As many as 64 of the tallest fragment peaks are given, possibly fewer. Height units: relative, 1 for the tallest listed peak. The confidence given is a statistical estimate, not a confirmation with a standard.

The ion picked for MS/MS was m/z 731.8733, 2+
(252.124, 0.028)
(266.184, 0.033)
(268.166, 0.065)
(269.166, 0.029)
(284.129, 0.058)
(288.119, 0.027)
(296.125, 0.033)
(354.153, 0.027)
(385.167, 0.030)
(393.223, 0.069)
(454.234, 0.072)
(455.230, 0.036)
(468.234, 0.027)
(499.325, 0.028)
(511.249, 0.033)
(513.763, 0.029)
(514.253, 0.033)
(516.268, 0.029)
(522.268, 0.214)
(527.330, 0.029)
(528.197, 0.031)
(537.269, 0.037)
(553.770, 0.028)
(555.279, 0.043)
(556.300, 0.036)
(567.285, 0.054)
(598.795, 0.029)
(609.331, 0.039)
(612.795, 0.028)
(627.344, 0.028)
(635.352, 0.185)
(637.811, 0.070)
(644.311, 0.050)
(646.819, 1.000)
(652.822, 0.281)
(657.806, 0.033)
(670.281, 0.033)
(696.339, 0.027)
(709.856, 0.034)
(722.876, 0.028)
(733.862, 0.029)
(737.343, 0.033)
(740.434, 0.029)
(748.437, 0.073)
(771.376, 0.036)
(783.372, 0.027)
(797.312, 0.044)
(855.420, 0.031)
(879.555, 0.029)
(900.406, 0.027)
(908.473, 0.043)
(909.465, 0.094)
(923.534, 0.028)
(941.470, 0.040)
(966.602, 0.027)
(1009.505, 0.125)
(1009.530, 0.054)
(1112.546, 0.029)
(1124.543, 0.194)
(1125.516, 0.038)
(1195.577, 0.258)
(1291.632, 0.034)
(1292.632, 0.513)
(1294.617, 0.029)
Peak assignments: 393.223 is y3 +FAR, 522.268 is y4 +E, 635.352 is y5 +L, 748.437 is y6 +L, 908.473 is y7 +C[Carbamidomethyl], 1124.543 is y9 +DT, 1195.577 is y10 +A, 1292.632 is y11 +P, 646.819 is y11^2, 268.166 is b2 +[Carbamidomethyl]-LP, 454.234 is b4 +AD, 555.279 is b5 +T, 941.470 is b8 +C[Carbamidomethyl]LL, 553.770 is y9-H2O^2, 637.811 is y11-H2O^2, 537.269 is b5-H2O, 288.119 is int(ADT)
ID: [Carbamidomethyl]-LPADTC[Carbamidomethyl]LLEFAR
ID confidence: good, 85%
Modified residues: carbamidomethylation on the N-terminus and carbamidomethylation on C6; Precursor mass error: +2.4 ppm; Bonds covered: 9 of 11; Protein match: Lysophosphatidylcholine acyltransferase 1 (LPCAT1, Q8NF37); Organism: Homo sapiens; Residues the ladder does not order: F10-R12

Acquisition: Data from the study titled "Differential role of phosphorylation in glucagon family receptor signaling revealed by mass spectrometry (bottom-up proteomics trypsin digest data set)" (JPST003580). Species of origin: Homo sapiens. Sample conditions: strain: FreeStyle 293-F; material: cells; treatment: glucagon (1-29); dose: 1 µM; time: 10 min. The enzyme used for digestion was trypsin.